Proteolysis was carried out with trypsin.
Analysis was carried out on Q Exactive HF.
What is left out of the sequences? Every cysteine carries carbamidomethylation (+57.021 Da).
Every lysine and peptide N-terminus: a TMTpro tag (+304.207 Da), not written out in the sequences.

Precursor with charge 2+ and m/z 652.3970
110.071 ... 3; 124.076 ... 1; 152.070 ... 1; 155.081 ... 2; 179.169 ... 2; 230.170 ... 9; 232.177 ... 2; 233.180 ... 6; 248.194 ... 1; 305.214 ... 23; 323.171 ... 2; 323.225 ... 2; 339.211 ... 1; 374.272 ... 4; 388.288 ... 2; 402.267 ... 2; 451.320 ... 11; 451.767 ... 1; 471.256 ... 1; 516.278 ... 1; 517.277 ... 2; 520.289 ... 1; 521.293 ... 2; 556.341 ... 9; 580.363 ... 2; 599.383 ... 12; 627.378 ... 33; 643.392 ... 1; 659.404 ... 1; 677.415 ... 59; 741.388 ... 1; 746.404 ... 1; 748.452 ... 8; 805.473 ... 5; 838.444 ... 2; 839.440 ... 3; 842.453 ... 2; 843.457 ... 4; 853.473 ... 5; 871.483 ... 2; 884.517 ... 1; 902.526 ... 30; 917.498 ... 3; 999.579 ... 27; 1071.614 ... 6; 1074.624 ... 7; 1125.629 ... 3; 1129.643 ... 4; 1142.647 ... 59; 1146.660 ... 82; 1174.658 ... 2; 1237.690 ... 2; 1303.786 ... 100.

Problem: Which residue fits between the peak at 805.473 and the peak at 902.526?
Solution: A residue mass of 97.053, that of proline (P), matches the observed gap of 97.053.

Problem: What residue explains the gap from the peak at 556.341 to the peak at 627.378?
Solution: The two peaks differ by 71.037; this matches alanine (A), residue mass 71.037.

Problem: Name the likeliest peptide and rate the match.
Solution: PPGAPEK
Match probability: 99%
Alternatives: none found

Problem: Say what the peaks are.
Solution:
305.214,tag ion
323.171,int. PGAP
374.272,a1
402.267,b1
451.320,y1
451.767,y6++
556.341,b3
580.363,y2
599.383,a4
627.378,b4
643.392,prec-H2O++
659.404,y3-H2O
677.415,y3
748.452,y4
805.473,y5
853.473,b6
884.517,y6-H2O
902.526,y6
1303.786,prec

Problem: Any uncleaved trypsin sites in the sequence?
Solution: Zero.

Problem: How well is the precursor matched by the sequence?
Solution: The theoretical m/z is 652.3969, which gives an error of +0.1 ppm.